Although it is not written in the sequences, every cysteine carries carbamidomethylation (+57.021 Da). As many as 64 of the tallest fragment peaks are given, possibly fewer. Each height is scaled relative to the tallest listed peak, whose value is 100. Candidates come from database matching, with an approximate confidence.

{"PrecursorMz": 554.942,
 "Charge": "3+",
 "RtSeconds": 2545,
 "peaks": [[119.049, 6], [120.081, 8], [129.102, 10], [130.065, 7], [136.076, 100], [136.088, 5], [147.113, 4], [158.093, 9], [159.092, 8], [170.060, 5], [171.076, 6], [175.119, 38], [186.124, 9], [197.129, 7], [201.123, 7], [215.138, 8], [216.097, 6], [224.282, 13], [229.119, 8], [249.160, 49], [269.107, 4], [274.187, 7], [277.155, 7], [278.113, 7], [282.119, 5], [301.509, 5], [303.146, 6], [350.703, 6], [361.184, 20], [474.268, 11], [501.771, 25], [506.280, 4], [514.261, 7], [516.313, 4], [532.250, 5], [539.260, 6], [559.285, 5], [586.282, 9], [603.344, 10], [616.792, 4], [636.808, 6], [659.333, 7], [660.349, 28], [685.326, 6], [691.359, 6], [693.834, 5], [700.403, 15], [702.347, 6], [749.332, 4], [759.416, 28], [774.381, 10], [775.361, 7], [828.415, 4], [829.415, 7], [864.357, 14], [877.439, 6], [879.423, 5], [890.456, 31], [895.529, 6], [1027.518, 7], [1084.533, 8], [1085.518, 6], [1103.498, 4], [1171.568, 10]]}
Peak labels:
ion	m/z
y1 +R	175.119
y3 +GE	361.184
y4 +I	474.268
y5 +W	660.349
y6 +V	759.416
y7 +M	890.456
y8 +H	1027.518
y8(2+)	514.261
y9 +G	1084.533
y10 +S	1171.568
y11(2+) +T	636.808
y12(2+) +N	693.834
y13(2+) +Y	775.361
b2 +LY	277.155
y1-NH3	158.093
y12-NH3(2+)	685.326
a2	249.160
int(NT)	216.097
int(HM)	269.107
int(YN)	278.113
int(SGH)	282.119
immonium Y	136.076
immonium W	159.092
Candidates, best first:
  LYNTSGHMVWIGER - 99%
Theoretical neutral mass: 1661.7984 Da; Matched intensity: 58%; Bond coverage: 12 of 13; From protein: Phospho-2-dehydro-3-deoxyheptonate aldolase (OGH68_09270, A0ABY6I3V9); Residues: 258-271; Taxon: Streptomyces peucetius; Observed mass: 1661.804 Da; Stretches of unproven order: G12-E13

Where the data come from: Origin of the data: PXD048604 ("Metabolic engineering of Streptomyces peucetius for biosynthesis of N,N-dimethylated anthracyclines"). Species sampled: Streptomyces peucetius subsp. caesius. Enzymatic digestion was performed using trypsin. Peptides were fragmented with HCD and the spectra were recorded on Q Exactive HF.